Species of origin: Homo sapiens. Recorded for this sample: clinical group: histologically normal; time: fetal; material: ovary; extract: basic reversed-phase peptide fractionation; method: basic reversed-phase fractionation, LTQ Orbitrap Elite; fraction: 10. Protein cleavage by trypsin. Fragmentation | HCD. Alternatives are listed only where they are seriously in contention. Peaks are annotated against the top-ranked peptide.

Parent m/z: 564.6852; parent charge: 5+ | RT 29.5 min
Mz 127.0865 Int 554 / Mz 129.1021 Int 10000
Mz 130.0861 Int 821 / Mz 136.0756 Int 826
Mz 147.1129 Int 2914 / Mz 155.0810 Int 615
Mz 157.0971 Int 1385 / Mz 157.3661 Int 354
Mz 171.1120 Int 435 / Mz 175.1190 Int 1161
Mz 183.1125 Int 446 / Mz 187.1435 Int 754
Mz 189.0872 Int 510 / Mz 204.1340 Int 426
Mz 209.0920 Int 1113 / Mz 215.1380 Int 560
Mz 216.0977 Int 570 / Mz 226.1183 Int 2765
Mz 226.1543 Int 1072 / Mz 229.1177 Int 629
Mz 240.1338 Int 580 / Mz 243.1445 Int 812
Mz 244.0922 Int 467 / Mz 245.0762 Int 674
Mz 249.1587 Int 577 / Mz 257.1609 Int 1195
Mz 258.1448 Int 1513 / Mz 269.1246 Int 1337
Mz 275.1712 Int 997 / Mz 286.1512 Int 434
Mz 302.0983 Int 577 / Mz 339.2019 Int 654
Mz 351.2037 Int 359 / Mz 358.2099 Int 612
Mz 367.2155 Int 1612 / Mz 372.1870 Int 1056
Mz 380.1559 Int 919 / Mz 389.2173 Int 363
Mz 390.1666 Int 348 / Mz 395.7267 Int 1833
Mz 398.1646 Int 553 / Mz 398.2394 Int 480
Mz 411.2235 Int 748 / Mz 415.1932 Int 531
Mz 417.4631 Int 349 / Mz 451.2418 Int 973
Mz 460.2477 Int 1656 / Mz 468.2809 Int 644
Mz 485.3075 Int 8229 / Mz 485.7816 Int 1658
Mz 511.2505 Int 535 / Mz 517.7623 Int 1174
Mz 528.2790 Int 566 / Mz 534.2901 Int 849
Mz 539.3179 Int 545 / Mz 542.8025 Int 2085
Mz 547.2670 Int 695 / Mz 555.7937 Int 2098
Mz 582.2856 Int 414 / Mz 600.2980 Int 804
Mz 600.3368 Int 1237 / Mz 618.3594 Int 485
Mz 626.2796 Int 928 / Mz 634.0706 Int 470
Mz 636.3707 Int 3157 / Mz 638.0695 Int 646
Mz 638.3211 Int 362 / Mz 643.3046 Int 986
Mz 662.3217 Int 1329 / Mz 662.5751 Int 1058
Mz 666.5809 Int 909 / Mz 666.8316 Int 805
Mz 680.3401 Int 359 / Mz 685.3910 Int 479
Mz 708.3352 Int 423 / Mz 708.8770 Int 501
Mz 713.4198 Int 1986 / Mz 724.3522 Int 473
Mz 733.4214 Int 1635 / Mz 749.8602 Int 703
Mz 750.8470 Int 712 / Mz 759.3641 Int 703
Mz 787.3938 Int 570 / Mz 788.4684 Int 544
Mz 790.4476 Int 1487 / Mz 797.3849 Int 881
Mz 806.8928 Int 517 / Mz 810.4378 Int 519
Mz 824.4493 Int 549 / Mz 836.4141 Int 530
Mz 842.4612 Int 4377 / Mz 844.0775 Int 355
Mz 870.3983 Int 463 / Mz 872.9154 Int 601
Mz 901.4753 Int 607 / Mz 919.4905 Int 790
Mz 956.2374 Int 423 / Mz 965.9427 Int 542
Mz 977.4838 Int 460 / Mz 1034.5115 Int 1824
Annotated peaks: 147.1129 [y1 +K]; 411.2235 [y3 +YT]; 539.3179 [y4 +K]; 636.3707 [y5 +P]; 733.4214 [y6 +P]; 367.2155 [y6^2]; 790.4476 [y7 +G]; 395.7267 [y7^2]; 919.4905 [y8 +E]; 460.2477 [y8^2]; 1034.5115 [y9 +D]; 517.7623 [y9^2]; 797.3849 [y14^2]; 157.0971 [b1 +(carb)-L]; 643.3046 [b5]; 130.0861 [y1-17]; 618.3594 [y5-18]; 358.2099 [y6-18^2]; 901.4753 [y8-18]; 451.2418 [y8-18^2]; 680.3401 [y12-18^2]; 626.2796 [b5-17]; 129.1021 [a1]; 243.1445 [a2]; 372.1870 [a3]; 302.0983 [internal DEG]; 389.2173 [internal PKY]; 136.0756 [Y immonium]
Assignment: (carb)-LNEDKPKETKSEETLDEGPPKYTK 90%
PTMs: carbamylation on the N-terminus
Theoretical neutral mass: 2818.3872 Da
Precursor error: +0.8 ppm
Share of listed intensity explained: 38%
Bond coverage: 11 of 23
Source protein: Peptidyl-prolyl cis-trans isomerase FKBP3 (FKBP3, Q00688)